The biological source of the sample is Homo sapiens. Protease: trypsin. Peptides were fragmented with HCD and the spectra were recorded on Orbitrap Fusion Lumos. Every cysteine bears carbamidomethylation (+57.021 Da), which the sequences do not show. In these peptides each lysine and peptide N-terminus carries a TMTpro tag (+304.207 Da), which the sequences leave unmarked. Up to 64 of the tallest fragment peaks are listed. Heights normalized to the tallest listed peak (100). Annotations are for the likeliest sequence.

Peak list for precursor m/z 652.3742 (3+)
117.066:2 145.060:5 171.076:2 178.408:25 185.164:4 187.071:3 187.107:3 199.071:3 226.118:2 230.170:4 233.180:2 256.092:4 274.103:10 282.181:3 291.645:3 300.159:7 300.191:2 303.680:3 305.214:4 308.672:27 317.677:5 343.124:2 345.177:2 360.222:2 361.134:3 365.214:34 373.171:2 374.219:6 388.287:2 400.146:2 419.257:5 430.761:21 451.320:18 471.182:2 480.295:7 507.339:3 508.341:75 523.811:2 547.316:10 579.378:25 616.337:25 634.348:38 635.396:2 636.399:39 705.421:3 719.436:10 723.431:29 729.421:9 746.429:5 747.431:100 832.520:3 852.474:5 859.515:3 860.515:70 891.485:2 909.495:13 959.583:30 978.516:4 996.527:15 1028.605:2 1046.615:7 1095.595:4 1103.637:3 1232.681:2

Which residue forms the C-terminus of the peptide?
K, lysine.

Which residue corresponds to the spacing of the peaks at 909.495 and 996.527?
The two peaks differ by 87.032; this matches serine (S), residue mass 87.032.

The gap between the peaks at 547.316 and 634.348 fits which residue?
Peak-to-peak difference 87.032; matches serine (S), residue mass 87.032.

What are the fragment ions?
451.320 = y(1) | 508.341 = y(2) | 579.378 = y(3) | 636.399 = y(4) | 723.431 = y(5) | 852.474 = y(6) | 909.495 = y(7) | 996.527 = y(8) | 1095.595 = y(9) | 419.257 = b(1) | 547.316 = b(2) | 634.348 = b(3) | 747.431 = b(4) | 860.515 = b(5) | 959.583 = b(6) | 1046.615 = b(7) | 1103.637 = b(8) | 1232.681 = b(9) | 705.421 = y(5)-18 | 891.485 = y(7)-18 | 978.516 = y(8)-18 | 616.337 = b(3)-18 | 729.421 = b(4)-18 | 1028.605 = b(7)-18 | 719.436 = a(4) | 832.520 = a(5) | 117.066 = internal SG-28 | 145.060 = internal SG | 187.071 = internal GE | 187.107 = internal VS | 256.092 = internal SGE-18 | 274.103 = internal SGE | 282.181 = internal IVS-18 | 300.191 = internal IVS | 361.134 = internal SGES | 373.171 = internal VSGE | 305.214 = whole tag

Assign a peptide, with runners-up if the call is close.
NQSIIVSGESGAGK
Match probability: 0.99